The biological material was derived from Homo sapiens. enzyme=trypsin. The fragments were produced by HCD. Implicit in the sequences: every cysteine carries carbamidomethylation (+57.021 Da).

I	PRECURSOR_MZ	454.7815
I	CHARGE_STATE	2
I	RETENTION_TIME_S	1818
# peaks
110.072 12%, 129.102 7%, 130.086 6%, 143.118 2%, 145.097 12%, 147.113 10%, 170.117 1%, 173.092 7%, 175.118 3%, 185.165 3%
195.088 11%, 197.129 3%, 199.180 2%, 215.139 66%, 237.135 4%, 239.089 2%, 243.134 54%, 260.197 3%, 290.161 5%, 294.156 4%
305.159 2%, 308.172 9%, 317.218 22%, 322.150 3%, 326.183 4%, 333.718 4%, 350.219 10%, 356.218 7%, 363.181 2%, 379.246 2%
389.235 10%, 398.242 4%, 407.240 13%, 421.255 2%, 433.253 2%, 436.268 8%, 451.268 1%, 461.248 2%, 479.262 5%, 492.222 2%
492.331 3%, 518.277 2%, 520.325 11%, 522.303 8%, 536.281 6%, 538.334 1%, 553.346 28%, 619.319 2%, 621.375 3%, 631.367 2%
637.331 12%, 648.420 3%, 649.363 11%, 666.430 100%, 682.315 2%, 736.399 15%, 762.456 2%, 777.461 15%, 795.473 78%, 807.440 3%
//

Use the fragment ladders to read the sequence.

Precursor record: m/z 454.7815 | charge 2+ | neutral mass 907.548 Da.

The y series goes from the C-terminus, and its starting value is water plus a proton (19.018):
y1 147.113: +128.095 = K
y2 260.197: +113.084 = L/I
y3 317.218: +57.021 = G
y5 553.346: +236.128 = a gap that may be H + V (this step gives no order)
y6 666.430: +113.084 = L/I
y7 795.473: +129.043 = perhaps E
Last y ion to whole peptide (MH+): 113.08 = L/I

b series | from N-terminus | start H+ (1.007):
b2 243.134: +242.127 = a gap that may be E + L/I, or K + N (this step gives no order)
b3 356.218: +113.084 = L/I
b? 649.363: +293.145 = a gap that may be H + R (this step gives no order)
b? 762.456: +113.093 = L/I
Between the last b ion and the whole peptide (MH+ - H2O): 128.09 = K

Putting the steps together: L<129.043>L<236.128>GLK. This is not a full sequence. Mass does not tell L from I, so L stands for either.

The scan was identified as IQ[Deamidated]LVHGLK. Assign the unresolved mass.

129.043 = Q[Deamidated] (calculated 129.043)
236.128 = VH (calculated 236.127)
Calculated mass 907.549 Da; observed 907.548 Da.

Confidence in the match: firm
What each peak is:
110.072: Imm-H
129.102: y1-H2O
130.086: y1-NH3
147.113: y1
195.088: int HG
215.139: a2
237.135: int VH
243.134: b2
260.197: y2
294.156: int VHG
308.172: int HGL
317.218: y3
333.718: y6²⁺
350.219: int LVH
356.218: b3
398.242: y7²⁺
407.240: int LVHG
436.268: y4-H2O
479.262: int Q[Deamidated]LVH
553.346: y5
621.375: a6
649.363: b6
666.430: y6
762.456: b7
795.473: y7